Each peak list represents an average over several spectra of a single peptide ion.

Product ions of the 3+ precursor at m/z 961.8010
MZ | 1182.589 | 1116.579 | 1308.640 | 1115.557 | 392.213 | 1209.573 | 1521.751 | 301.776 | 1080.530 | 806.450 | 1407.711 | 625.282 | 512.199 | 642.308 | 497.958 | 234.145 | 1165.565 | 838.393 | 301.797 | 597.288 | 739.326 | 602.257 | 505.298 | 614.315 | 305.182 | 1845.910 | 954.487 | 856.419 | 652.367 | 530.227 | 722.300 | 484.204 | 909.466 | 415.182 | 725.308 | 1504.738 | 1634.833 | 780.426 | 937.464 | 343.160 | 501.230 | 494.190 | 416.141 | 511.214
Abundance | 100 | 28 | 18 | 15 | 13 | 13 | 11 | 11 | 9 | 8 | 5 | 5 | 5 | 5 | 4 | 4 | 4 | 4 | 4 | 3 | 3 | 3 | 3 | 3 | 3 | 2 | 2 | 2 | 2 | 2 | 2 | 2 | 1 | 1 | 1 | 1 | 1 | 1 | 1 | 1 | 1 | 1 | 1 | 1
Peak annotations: 1308.640 [y_12] | 392.213 [y_4] | 1209.573 [y_11] | 1521.751 [y_14] | 1080.530 [y_10] | 1407.711 [y_13] | 625.282 [b_11(2+)] | 234.145 [y_2] | 505.298 [y_5] | 305.182 [y_3] | 1845.910 [y_17-H2O] | 652.367 [y_6] | 909.466 [y_8] | 415.182 [int LGED] | 1504.738 [y_14-NH3] | 1634.833 [y_15] | 780.426 [y_7] | 343.160 [int DNI] | 416.141 [int GEDN]
Best hit: S[+79.9663]GIQVRLGEDNINVVEGNEQFISASK
Conf.: 99%
Alternatives: none
Molecular formula: C119H196N35O46P
Bonds covered: 13 of 25

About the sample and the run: Source species: Escherichia coli. MS2 fragmentation method: HCD.